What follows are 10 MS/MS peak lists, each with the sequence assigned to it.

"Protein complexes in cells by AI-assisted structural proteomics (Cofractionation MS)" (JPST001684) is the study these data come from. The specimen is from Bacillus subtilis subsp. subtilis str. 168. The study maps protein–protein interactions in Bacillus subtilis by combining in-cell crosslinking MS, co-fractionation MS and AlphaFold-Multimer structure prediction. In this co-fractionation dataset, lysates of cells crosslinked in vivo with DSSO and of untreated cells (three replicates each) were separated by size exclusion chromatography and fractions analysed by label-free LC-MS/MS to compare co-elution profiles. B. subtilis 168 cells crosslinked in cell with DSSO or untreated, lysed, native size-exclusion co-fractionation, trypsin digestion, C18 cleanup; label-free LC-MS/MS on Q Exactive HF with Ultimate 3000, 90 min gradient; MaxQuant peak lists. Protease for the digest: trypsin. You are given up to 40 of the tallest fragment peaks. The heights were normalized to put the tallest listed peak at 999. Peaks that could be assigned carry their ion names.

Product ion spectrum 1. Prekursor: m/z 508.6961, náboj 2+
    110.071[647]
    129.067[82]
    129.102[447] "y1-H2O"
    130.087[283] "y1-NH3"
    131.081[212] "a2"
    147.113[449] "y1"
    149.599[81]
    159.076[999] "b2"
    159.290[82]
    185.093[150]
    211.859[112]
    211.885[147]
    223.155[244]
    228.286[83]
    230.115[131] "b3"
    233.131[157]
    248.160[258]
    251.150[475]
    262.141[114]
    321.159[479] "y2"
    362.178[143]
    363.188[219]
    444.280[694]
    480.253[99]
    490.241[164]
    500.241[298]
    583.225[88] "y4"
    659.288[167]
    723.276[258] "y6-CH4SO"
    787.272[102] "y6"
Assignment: TGAGM[+15.9949]M[+15.9949]DC[+71.0371]K (90%)

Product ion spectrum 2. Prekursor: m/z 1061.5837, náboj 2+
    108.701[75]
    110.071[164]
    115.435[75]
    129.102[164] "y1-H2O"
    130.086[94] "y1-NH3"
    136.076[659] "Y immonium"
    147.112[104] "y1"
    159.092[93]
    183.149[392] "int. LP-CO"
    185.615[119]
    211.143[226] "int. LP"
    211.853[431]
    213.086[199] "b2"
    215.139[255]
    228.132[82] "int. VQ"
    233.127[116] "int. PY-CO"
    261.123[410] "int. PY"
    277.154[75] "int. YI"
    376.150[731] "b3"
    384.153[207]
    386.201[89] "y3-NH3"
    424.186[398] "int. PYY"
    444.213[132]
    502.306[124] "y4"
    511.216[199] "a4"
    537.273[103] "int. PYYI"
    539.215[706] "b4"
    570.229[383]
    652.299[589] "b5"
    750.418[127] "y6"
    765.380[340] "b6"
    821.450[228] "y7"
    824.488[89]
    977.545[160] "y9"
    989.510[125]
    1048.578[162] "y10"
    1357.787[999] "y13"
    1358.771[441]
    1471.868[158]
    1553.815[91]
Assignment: DPYYILPIVAGVATFVQQK (99%)
Mods: none
Bond coverage: 11 of 18
Order not shown by the fragments: D1-P2, P7-V9, G11-V12, T14-F15, V16-Q18

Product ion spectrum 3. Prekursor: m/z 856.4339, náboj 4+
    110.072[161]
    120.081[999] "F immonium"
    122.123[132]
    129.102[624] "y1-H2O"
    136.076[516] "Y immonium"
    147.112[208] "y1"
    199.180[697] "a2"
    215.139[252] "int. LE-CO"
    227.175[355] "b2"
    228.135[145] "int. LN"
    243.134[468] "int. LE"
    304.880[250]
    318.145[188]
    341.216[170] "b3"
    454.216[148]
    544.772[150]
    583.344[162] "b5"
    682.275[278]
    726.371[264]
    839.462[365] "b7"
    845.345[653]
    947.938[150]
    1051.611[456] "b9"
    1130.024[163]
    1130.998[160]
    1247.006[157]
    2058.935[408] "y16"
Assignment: ILNLEQQLVLEAFQSEYNQTRDEQEEKK (90%)
Mods: none
Bond coverage: 7 of 27
Order not shown by the fragments: L4-E5, L8-V9, L10-A12, F13-K27

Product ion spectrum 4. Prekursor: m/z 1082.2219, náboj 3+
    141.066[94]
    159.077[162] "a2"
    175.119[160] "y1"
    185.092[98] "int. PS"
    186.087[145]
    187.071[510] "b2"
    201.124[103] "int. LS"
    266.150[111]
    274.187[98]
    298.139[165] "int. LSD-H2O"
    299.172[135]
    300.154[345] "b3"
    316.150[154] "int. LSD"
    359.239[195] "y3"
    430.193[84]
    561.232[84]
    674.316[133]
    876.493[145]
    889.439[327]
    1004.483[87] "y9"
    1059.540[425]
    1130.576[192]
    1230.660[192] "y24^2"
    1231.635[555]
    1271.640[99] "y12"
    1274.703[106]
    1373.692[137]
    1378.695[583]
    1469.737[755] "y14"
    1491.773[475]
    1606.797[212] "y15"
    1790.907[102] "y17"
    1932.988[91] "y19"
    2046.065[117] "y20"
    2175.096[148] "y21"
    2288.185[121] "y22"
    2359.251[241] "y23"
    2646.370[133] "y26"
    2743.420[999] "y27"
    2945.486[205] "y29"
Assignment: GELSDPSVTALELAAALHPTPAVC[+71.0371]GTPTDLAR (90%)

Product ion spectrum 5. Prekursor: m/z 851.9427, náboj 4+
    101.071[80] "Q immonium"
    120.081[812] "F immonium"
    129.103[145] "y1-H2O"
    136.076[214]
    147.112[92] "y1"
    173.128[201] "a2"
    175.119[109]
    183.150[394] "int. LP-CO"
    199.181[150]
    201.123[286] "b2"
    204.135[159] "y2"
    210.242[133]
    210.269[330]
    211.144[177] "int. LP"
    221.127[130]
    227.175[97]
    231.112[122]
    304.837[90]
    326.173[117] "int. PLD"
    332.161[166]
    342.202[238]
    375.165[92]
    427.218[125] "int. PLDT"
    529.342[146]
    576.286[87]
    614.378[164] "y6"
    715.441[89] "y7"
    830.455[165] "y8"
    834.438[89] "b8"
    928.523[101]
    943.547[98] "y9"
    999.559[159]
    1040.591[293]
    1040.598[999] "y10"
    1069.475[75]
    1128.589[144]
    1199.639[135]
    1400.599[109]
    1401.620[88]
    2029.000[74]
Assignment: VTGSFTIQPGEEHQFPFTFTLPLDTPITVGK (90%)
Mods: none
Bond coverage: 9 of 30
Order not shown by the fragments: V1-T2, G3-Q8, P9-L21, P26-V29

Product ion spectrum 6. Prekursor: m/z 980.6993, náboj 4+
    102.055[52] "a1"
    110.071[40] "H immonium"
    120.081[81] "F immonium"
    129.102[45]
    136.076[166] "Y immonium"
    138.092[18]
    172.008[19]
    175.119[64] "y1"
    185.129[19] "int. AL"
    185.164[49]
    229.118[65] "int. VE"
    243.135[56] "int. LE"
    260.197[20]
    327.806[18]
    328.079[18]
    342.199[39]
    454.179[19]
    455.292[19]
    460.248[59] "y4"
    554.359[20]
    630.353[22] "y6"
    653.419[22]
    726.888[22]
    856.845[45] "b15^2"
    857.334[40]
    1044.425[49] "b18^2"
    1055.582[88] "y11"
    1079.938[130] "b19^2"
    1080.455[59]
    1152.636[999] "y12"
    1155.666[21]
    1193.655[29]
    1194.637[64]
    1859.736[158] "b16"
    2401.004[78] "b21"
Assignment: EREAGNDEAHLMDEDFVEALEYGM(+15.99)PPTGGLGIGIDR (90%)
Mods: oxidation on M24
Bond coverage: 10 of 35
Order not shown by the fragments: E1-D15, V17-E18, L20-E21, Y22-M24, P26-L30, G31-I32, G33-D35

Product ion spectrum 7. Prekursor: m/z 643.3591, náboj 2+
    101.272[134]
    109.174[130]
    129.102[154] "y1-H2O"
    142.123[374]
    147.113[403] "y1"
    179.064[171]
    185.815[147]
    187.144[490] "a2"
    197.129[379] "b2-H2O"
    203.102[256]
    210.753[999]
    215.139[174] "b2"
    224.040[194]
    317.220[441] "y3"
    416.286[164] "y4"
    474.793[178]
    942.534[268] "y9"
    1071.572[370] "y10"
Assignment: ITENNGQLVAVK (90%)
Mods: none
Bond coverage: 5 of 11
Order not shown by the fragments: I1-T2, N4-L8, A10-V11

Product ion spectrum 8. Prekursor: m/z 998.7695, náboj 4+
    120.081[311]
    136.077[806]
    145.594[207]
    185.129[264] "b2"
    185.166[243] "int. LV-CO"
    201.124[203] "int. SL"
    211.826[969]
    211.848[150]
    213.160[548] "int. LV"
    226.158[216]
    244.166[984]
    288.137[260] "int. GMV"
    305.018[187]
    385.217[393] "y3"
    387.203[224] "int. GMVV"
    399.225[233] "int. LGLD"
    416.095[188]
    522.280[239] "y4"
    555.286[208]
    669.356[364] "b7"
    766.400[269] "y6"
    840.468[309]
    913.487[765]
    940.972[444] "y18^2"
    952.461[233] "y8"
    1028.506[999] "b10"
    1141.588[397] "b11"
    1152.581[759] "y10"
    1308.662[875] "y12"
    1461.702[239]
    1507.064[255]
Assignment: LAEQAGVDMILVGDSLGMVVLGLDSTVGVTVADMIHHTK (90%)
Mods: none
Bond coverage: 11 of 38
Order not shown by the fragments: L1-A2, E3-V7, D8-I10, V12-L21, G22-V27, G28-V29, T30-V31, A32-D33, M34-I35, H37-K39

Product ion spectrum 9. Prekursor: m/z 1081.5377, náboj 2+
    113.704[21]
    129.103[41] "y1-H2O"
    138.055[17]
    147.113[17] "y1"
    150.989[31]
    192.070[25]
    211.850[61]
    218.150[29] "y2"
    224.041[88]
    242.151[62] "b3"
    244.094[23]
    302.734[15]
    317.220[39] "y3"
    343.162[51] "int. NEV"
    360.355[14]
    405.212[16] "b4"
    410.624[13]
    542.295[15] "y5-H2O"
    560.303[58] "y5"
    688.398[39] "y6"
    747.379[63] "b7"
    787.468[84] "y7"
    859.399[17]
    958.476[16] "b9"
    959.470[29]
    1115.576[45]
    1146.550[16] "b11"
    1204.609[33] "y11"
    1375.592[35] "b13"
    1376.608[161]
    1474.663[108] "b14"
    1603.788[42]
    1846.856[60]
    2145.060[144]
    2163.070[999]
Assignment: GAIYEGRPNGMNDVKNEVAK (99%)
Mods: none
Bond coverage: 11 of 19
Order not shown by the fragments: G1-I3, E5-R7, P8-N9, G10-M11, N12-D13, N16-E17

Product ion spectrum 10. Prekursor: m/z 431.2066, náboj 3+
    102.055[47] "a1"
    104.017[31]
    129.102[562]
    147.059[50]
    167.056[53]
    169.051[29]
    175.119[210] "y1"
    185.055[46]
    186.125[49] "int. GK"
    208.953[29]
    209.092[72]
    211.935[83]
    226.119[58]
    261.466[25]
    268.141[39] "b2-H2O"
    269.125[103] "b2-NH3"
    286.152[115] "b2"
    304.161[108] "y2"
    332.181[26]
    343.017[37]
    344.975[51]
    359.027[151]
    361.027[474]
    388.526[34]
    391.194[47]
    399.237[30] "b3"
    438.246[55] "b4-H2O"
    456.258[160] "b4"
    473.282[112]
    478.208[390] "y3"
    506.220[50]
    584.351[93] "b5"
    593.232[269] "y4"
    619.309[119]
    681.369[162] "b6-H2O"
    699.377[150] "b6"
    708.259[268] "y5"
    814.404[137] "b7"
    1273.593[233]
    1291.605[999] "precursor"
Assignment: ERLGKDDC[+71.0371]ER (90%)